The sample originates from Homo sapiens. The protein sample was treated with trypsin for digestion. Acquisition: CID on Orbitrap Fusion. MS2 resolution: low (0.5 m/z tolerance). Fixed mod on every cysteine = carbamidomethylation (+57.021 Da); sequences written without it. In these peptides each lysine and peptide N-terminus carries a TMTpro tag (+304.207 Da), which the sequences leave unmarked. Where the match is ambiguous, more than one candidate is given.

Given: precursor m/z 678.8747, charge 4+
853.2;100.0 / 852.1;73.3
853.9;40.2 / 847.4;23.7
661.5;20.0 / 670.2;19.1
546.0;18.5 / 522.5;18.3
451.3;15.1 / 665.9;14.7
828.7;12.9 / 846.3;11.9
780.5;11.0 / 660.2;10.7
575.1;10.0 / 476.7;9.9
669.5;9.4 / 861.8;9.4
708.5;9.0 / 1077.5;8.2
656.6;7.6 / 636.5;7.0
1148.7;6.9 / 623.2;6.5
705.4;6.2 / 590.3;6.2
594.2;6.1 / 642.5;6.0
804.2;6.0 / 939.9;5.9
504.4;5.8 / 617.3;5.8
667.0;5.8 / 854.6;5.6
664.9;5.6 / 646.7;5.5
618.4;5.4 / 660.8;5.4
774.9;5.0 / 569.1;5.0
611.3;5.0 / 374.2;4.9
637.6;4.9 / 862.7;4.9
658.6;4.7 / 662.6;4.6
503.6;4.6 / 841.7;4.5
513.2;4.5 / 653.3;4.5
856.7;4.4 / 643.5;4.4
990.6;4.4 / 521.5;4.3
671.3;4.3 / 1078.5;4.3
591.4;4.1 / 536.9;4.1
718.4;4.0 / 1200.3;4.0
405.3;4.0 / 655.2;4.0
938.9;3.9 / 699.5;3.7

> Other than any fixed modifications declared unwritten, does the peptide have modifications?
No, there is none to report.

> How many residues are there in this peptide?
18 amino acid residues.

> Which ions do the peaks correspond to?
374.2 = y4, 575.1 = y13^2, 590.3 = y6, 665.9 = b11^3, 718.4 = y7, 780.5 = b14^3, 846.3 = y9, 853.2 = b7-18^2, 990.6 = y11, 1077.5 = y12, 1078.5 = y12 13C

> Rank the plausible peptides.
1. KEKEHASGSGAQSEAAGR, probability 98%

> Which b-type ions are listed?
b11 and b14.

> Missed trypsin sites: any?
Cleavage did not occur after K1 and K3; the total is 2.